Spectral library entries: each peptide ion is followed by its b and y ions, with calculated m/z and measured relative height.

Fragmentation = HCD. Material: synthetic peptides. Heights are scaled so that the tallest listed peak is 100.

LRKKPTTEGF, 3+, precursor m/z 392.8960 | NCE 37
<peaks>
166.086,100.0 y1
223.108,17.8 y2
263.695,4.7 b4++
270.192,15.4 b2
312.221,1.9 b5++
362.745,4.9 b6++
398.287,12.2 b3
413.269,4.7 b7++
477.790,2.4 b8++
506.301,9.7 b9++
526.382,17.5 b4
623.435,2.4 b5
724.483,3.0 b6
</peaks>

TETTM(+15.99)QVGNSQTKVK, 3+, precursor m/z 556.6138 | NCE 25
<peaks>
147.113,2.0 y1
231.098,28.7 b2
246.181,1.4 y2
302.195,0.2 y5++
332.145,2.6 b3
345.711,0.5 y6++
374.276,0.6 y3
402.732,0.9 y7++
431.243,3.2 y8++
433.193,0.4 b4
475.324,1.4 y4
480.777,1.7 y9++
544.807,2.2 y10++
580.228,0.7 b5
603.382,1.2 y5
618.324,7.2 y11++
668.848,14.0 y12++
690.414,2.0 y6
708.287,3.7 b6
719.372,100.0 y13++
761.364,0.3 b14++
783.893,7.3 y14++
804.457,1.9 y7
807.355,0.7 b7
861.479,8.5 y8
960.547,1.5 y9
1088.606,0.6 y10
</peaks>

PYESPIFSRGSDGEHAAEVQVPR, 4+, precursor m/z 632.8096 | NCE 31
<peaks>
175.119,19.5 y1
261.123,50.4 b2
272.172,19.3 y2
371.240,12.9 y3
390.166,28.3 b3
477.198,12.9 b4
499.299,41.7 y4
503.775,46.7 y9++
553.918,30.2 b15+++
577.597,17.9 b16+++
596.807,53.5 y11++
598.367,37.5 y5
611.299,16.2 b11++
644.290,17.0 b18+++
719.999,21.7 b20+++
727.410,55.0 y6
753.022,9.6 b21+++
761.844,20.6 b14++
798.447,100.0 y7
834.403,11.3 b7
869.484,58.6 y8
</peaks>

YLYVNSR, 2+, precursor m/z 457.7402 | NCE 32
<peaks>
175.119,3.5 y1
262.151,1.9 y2
277.155,12.2 b2
319.666,0.7 y5++
376.194,10.8 y3
440.218,1.0 b3
475.262,22.5 y4
638.326,100.0 y5
751.410,16.1 y6
</peaks>

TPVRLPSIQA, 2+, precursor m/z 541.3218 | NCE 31
<peaks>
199.108,8.1 b2
218.114,20.2 y2
376.227,16.5 b7++
454.277,14.5 b4
496.798,9.4 b9++
567.361,14.7 b5
751.446,54.6 b7
864.530,100.0 b8
883.536,8.1 y8
</peaks>

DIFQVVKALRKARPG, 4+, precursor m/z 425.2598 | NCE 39
<peaks>
165.100,36.6 y3++
173.092,10.6 y2
229.118,4.5 b2
329.193,1.8 y3
332.886,0.7 y9+++
342.717,1.3 y6++
365.908,2.1 y10+++
376.187,0.4 b3
398.931,1.0 y11+++
399.259,5.0 y7++
400.230,3.9 y4
434.777,23.0 y8++
441.617,0.5 y12+++
490.640,1.6 y13+++
498.825,38.2 y9++
509.316,1.0 b13+++
528.325,9.1 y5
528.335,9.1 y14+++
548.359,60.0 y10++
597.893,100.0 y11++
661.923,28.5 y12++
735.457,1.3 y13++
</peaks>

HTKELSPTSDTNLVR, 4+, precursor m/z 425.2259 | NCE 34
<peaks>
175.119,100.0 y1
194.139,1.8 y3++
239.114,24.9 b2
274.187,95.8 y2
305.171,3.0 b5++
348.687,17.4 b6++
387.271,86.5 y3
397.214,11.2 b7++
447.738,11.8 b8++
491.254,8.5 b9++
496.251,9.2 b4
501.314,62.3 y4
548.767,16.5 b10++
602.362,10.1 y5
609.336,10.8 b5
656.312,2.3 b12++
696.367,22.0 b6
717.389,2.4 y6
</peaks>

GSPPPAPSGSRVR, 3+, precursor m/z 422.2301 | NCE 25
<peaks>
145.061,5.8 b2
175.119,1.4 y1
242.114,2.0 b3
339.166,1.1 b4
379.717,5.5 y7++
415.236,2.7 y8++
463.762,60.4 y9++
507.256,0.4 b6
512.288,100.0 y10++
560.815,36.9 y11++
758.427,1.7 y7
829.464,0.5 y8
926.517,1.5 y9
</peaks>

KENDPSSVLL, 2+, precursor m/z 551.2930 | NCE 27
<peaks>
132.102,16.2 y1
245.186,28.9 y2
292.637,0.3 b5++
344.254,0.5 y3
372.188,1.0 b3
379.669,1.1 b7++
429.204,2.5 b8++
485.746,2.3 b9++
487.215,8.5 b4
584.267,0.4 b5
615.371,1.5 y6
671.299,2.7 b6
758.332,25.0 b7
857.400,100.0 b8
970.484,28.5 b9
</peaks>

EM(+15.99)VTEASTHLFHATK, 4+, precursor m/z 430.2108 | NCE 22
<peaks>
147.113,8.9 y1
277.085,9.3 b2
318.843,3.3 y8+++
347.854,4.9 y9+++
371.533,22.9 y10+++
376.154,3.1 b3
414.547,5.0 y11+++
427.238,18.6 y7++
448.230,100.0 y12+++
477.761,11.6 y8++
481.253,63.0 y13+++
521.277,30.8 y9++
530.264,4.9 y14+++
556.796,93.7 y10++
603.325,8.2 y5
606.244,4.0 b5
621.317,63.6 y11++
671.841,60.4 y12++
716.409,3.9 y6
</peaks>